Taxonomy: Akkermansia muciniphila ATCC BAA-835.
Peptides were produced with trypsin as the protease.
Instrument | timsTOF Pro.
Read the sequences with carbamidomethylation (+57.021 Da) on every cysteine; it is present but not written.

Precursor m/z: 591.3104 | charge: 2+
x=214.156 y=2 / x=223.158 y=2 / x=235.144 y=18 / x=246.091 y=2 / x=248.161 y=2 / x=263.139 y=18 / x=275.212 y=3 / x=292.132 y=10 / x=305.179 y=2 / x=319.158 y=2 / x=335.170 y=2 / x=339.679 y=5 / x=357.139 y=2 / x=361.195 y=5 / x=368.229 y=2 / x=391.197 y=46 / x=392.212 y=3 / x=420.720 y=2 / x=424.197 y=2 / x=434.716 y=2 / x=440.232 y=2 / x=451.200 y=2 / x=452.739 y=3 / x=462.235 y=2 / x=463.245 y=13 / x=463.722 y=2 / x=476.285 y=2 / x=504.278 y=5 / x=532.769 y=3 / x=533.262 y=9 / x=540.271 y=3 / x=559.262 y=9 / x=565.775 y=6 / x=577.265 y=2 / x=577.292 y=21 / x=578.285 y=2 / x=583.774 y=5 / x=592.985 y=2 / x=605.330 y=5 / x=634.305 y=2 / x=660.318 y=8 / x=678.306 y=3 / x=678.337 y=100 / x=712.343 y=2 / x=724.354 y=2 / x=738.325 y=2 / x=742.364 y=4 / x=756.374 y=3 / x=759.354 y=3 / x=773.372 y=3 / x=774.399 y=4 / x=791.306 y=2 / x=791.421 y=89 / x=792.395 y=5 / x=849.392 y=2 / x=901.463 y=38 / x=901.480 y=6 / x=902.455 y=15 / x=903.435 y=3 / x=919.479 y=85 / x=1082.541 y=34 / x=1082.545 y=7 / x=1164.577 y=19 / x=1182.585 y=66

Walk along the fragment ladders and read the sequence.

The precursor, m/z 591.3104 with charge state 2+, has neutral mass 1180.606 Da.

The y series is read from the C-terminus and starts from water plus a proton (19.018):
y2 248.161: +229.143 = maybe K + T; order not shown
y3 305.179: +57.018 = G
y5 463.245: +158.066 = maybe A + S, or G + T; order not shown
y6 577.292: +114.047 = N
y7 678.337: +101.045 = T
y8 791.421: +113.084 = L/I
y9 919.479: +128.058 = Q
y10 1082.545: +163.066 = Y
Step from the last y ion to MH+: 99.07 = V

The b ions, taken from the N-terminus, build up from a proton (1.007):
b2 263.139: +262.132 = maybe V + Y; order not shown
b3 391.197: +128.058 = Q
b4 504.278: +113.081 = L/I
b5 605.330: +101.052 = T

These singly charged ions give only part of the sequence: VYQLTN<158.066>G<229.143>. Read L as L or I.

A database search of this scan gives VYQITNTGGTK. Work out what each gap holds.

158.066 Da is TG, whose residues add up to 158.069.
229.143 Da is TK, whose residues add up to 229.143.
Peptide mass: 1180.609 Da (calculated).

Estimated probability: 99%
Fragment ions:
* 248.161 = y2
* 305.179 = y3
* 463.245 = y5
* 577.292 = y6
* 678.337 = y7
* 339.679 = y7++
* 791.421 = y8
* 919.479 = y9
* 1082.545 = y10
* 263.139 = b2
* 391.197 = b3
* 504.278 = b4
* 605.330 = b5
* 660.318 = y7-H2O
* 774.399 = y8-NH3
* 901.480 = y9-H2O
* 902.455 = y9-NH3
* 532.769 = y10-H2O++
* 533.262 = y10-NH3++
* 235.144 = a2
* 476.285 = a4